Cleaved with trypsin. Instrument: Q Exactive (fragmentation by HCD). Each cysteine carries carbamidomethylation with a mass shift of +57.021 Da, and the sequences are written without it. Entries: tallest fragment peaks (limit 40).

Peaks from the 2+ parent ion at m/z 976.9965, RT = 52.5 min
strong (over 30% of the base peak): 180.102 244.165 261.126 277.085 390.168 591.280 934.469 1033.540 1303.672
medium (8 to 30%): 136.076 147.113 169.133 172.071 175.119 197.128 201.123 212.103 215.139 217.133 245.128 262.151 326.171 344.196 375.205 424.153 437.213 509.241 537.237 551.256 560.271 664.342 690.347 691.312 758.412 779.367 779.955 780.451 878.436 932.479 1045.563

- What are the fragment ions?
  y_1 at 147.113 | y_2 at 244.165 | y_3 at 375.205 | y_5 at 591.280 | y_6 at 690.347 | y_8 at 934.469 | y_9 at 1033.540 | y_12 at 1303.672 | b_2 at 261.126 | b_3 at 390.168 | b_4 at 537.237 | b_2-CH4SO at 197.128 | b_3-CH4SO at 326.171 | a_4 at 509.241 | int(GN) at 172.071 | int(PF-CO) at 217.133 | int(PF) at 245.128 | int(M[Oxidation]E) at 277.085 | int(VPF) at 344.196 | int(M[Oxidation]EF) at 424.153 | int(PFVSE) at 560.271 | int(PFVSEM) at 691.312

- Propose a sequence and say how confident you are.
  LM[Oxidation]EFLGNVVPFVSEMPK (very strong)

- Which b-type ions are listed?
  b2, b3 and b4.